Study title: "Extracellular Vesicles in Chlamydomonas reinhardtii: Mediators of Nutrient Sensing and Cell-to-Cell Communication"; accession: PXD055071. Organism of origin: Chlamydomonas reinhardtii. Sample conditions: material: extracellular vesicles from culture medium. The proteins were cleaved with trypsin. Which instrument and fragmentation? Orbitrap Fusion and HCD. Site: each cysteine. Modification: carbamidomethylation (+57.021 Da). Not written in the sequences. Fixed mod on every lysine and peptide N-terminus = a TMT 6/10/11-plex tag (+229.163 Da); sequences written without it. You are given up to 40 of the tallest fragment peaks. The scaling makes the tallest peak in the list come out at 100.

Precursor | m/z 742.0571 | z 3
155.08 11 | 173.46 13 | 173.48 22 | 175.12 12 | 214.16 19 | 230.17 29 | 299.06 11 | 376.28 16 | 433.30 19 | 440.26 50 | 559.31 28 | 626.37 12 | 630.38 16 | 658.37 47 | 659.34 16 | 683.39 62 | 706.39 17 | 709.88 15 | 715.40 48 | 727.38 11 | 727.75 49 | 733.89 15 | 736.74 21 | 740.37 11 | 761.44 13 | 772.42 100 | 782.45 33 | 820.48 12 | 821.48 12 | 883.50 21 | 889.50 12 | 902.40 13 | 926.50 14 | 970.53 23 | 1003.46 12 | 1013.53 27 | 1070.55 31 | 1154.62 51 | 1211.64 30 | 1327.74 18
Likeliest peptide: GGGGTVGGPGSGPSSTVGSVPAPR
Certainty: 99%
PTMs: only the fixed ones
Molecular formula: C90[13C]4H155N28[15N]O33
Theoretical neutral mass: 2223.1447 Da
Mass error: +2.2 ppm
Intensity explained: 65%
Bond coverage: 14 of 23
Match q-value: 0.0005
Protein's organism: Chlamydomonas reinhardtii
Measured neutral mass: 2223.149 Da
Interpreted peaks:
* 175.12 = y1+
* 440.26 = y4+
* 626.37 = y6+
* 683.39 = y7+
* 782.45 = y8+
* 883.50 = y9+
* 970.53 = y10+
* 1154.62 = y12+
* 1211.64 = y13+
* 559.31 = b5+
* 658.37 = b6+
* 715.40 = b7+
* 772.42 = b8+
* 926.50 = b10+
* 1013.53 = b11+
* 1070.55 = b12+
* 630.38 = a6+
* 155.08 = internal GP
* 230.17 = tag ion